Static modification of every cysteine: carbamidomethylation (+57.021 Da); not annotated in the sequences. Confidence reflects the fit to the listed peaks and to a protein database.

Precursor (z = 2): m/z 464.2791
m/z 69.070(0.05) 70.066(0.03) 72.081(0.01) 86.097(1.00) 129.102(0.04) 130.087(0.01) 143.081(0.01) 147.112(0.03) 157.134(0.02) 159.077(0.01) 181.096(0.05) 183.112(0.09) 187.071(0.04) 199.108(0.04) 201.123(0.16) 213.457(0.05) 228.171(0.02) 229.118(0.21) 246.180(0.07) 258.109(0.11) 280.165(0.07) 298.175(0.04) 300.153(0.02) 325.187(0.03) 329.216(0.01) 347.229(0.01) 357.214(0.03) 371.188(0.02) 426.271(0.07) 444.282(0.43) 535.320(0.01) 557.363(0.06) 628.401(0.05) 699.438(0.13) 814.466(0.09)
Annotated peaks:
y_1 147.11
y_2 246.18
y_3 347.23
y_4 444.28
y_5 557.36
y_6 628.40
y_7 699.44
y_8 814.47
b_2 229.12
b_3 300.15
b_4 371.19
y_1-H2O 129.10
y_1-NH3 130.09
y_2-H2O 228.17
y_3-H2O 329.22
y_4-H2O 426.27
a_2 201.12
internal AA 143.08
internal DA-CO 159.08
internal PT-H2O 181.10
internal DA 187.07
internal PT 199.11
internal DAA 258.11
internal PTV-H2O 280.17
internal PTV 298.18
P immonium 70.07
V immonium 72.08
L/I immonium 86.10
Top hit: IDAALPTVK
Certainty: very strong, 99%
Modifications: none; Elemental formula: C42H74N10O13; Monoisotopic mass: 926.5437 Da; Share of listed intensity explained: 91%; Cleavages seen: 8 of 8; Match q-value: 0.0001; Observed mass: 926.544 Da

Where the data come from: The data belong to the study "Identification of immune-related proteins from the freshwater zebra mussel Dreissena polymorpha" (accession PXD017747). Material from Dreissena polymorpha was analysed. Proteolysis was carried out with trypsin. Spectra were acquired on Q Exactive HF.